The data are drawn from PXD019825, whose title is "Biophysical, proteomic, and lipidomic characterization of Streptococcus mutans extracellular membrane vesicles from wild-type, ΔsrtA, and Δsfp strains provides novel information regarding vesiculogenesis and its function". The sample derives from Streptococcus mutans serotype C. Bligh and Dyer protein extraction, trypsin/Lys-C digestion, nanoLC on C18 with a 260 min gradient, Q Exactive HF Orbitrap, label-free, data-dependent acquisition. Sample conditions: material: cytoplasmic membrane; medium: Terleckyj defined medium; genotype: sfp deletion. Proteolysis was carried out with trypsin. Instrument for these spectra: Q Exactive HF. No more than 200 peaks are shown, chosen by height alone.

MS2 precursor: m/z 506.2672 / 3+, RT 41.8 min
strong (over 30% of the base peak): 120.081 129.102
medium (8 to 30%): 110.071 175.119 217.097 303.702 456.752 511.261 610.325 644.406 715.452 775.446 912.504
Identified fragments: 175.12 (y(1)), 644.41 (y(5)), 775.45 (y(6)), 912.50 (y(7)), 456.75 (y(7)^2+), 110.07 (imm(H)), 120.08 (imm(F))
Call: FNELTHMEVLKR
Confidence in the match: highly likely, 90%
PTMs: none
Formula: C67H109N19O19S
Calculated mass: 1515.7868 Da
Mass error: -4.6 ppm
Matched intensity: 63%
Source protein: Uridylate kinase (pyrH, Q8DSY1)